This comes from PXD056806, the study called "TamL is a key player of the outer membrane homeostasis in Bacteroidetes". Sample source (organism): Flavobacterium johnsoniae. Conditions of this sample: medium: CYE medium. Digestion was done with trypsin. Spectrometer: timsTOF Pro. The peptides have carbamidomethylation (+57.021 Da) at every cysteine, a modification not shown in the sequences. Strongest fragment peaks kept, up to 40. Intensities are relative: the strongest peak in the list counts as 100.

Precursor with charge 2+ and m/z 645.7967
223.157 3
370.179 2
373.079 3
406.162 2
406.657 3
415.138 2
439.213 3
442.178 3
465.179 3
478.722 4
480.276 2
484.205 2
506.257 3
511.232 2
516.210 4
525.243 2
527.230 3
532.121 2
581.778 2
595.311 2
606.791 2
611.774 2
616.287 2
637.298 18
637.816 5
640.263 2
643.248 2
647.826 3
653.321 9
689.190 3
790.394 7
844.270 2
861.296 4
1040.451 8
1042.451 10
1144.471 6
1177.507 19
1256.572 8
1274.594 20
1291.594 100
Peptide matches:
1. IHGNCNDYLGK (confidence 0.90)
Modified residues: only the fixed ones | Chemical formula: C54H83N17O18S | Calculated mass: 1289.5823 Da | Precursor error: -2.7 ppm | Matched intensity: 15% | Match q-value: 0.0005 | Precursor neutral mass: 1289.579 Da | Residues whose order the peaks leave open: G3-N6, Y8-G10
Peak labels:
  223.157 a2
  406.162 b7++
  480.276 y4
  595.311 y5
  1040.451 y9
  1144.471 b10
  1177.507 y10